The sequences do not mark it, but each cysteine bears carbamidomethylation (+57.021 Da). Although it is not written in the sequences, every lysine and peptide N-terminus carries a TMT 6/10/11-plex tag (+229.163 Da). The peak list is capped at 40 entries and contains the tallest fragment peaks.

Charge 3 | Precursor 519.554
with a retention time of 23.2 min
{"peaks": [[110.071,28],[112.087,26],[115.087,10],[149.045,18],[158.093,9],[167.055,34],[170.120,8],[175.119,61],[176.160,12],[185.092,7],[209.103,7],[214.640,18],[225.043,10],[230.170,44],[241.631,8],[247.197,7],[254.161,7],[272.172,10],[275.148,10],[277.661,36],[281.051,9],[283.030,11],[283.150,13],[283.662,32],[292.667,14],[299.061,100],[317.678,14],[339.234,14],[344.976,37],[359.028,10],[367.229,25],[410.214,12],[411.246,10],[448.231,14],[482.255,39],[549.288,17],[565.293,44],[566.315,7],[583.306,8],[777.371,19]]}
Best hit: HDT[+79.9663]PDSS[+79.9663]PRR
Posterior probability: 80%
Also possible: HDT[+79.9663]PDS[+79.9663]SPRR [15%]
Localization is not certain.
Protein's organism: Homo sapiens | Precursor neutral mass: 1555.640 Da
Fragment matches (first sequence): imm. H at 110.071 | imm. R-NH3 at 112.087 | y1-NH3+ at 158.093 | y1+ at 175.119 | y3++ at 214.640 | tag ion at 230.170 | b2++ at 241.631 | b3-H3PO4++ at 283.150 | y5-H3PO4++ at 292.667 | a1+ at 339.234 | b1+ at 367.229 | y3-NH3+ at 411.246 | b2+ at 482.255 | b3-H3PO4+ at 565.293 | b5-H3PO4+ at 777.371

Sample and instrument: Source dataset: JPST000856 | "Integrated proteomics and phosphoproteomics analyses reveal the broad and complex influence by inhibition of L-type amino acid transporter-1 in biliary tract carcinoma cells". Derived from Homo sapiens. Four biliary tract cancer cell lines were treated with the LAT1-specific inhibitor JPH203 to examine changes in protein expression and phosphorylation signalling. Treated and control samples of each cell line were labelled with tandem mass tags and analysed as whole proteome and as IMAC-enriched phosphoproteome, each labelled set split into several fractions. Protease: trypsin. The instrument used was Q Exactive.